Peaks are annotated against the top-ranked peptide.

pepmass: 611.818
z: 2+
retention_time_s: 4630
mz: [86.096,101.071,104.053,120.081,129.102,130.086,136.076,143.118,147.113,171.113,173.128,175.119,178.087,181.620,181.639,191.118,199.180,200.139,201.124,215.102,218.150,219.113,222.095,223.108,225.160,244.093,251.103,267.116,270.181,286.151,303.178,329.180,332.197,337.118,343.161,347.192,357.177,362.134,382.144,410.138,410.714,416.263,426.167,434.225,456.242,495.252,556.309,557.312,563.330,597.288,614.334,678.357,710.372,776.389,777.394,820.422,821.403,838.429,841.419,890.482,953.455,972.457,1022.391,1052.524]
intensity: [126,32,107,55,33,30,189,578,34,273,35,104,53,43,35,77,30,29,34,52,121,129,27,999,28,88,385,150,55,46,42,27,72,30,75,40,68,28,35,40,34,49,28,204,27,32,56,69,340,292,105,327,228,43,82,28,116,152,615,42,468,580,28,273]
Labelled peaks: 147.113 is y1 +K; 218.150 is y2 +A; 347.192 is y3 +E; 434.225 is y4 +S; 597.288 is y5 +Y; 710.372 is y6 +L; 838.429 is y7 +Q; 953.455 is y8 +D; 1052.524 is y9 +V; 171.113 is b2 +GI; 270.181 is b3 +V; 129.102 is y1-18; 130.086 is y1-17; 200.139 is y2-18; 201.124 is y2-17; 329.180 is y3-18; 820.422 is y7-18; 821.403 is y7-17; 410.714 is y7-18(2+); 495.252 is b5-18; 143.118 is a2; 343.161 is VDQ internal; 357.177 is DQL internal; 456.242 is IVDQ internal; 86.096 is Imm-L/I; 101.071 is Imm-Q; 136.076 is Imm-Y
Proposed peptide: GIVDQLYSEAK
Estimated probability: 99%
Modified residues: none
Chemical formula: C54H87N13O19
Monoisotopic mass: 1221.6241 Da
Matched intensity: 42%
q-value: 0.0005

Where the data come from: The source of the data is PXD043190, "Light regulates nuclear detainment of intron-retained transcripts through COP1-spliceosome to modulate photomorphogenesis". Source organism: Arabidopsis thaliana. The sample: genotype: DCS3 overexpression (HA tag); treatment: immunoprecipitation bait DCS3 (HA tag). The proteins were cleaved with trypsin. Data were collected with HCD fragmentation on Orbitrap Fusion.